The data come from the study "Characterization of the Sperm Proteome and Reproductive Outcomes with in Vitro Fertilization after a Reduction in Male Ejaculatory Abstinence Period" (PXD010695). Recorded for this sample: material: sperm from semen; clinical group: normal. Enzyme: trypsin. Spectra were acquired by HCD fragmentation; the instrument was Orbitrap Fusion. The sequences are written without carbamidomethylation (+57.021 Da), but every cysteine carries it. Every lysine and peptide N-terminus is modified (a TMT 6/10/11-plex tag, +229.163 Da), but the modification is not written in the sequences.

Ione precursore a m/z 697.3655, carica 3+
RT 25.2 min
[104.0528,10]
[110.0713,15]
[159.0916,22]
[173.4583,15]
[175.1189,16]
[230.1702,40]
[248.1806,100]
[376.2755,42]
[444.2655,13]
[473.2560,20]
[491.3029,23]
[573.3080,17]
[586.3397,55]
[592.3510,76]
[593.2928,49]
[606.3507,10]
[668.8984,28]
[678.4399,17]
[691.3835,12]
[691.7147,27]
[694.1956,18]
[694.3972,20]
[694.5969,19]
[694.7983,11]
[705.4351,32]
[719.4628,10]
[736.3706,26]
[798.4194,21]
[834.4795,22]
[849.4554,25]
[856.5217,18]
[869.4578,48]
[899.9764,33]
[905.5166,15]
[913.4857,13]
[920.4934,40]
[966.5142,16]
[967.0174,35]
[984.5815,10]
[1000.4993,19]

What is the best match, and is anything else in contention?
QDLPN[+0.9840]AMNAAEITDK (confidence 95%)

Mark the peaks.
m/z 104.05: imm(M)
m/z 230.17: cleaved tag
m/z 376.28: y1
m/z 473.26: b2
m/z 491.30: y2
m/z 586.34: b3
m/z 592.35: y3
m/z 705.44: y4
m/z 798.42: b5
m/z 834.48: y5
m/z 869.46: b6
m/z 905.52: y6
m/z 1000.50: b7

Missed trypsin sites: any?
Zero.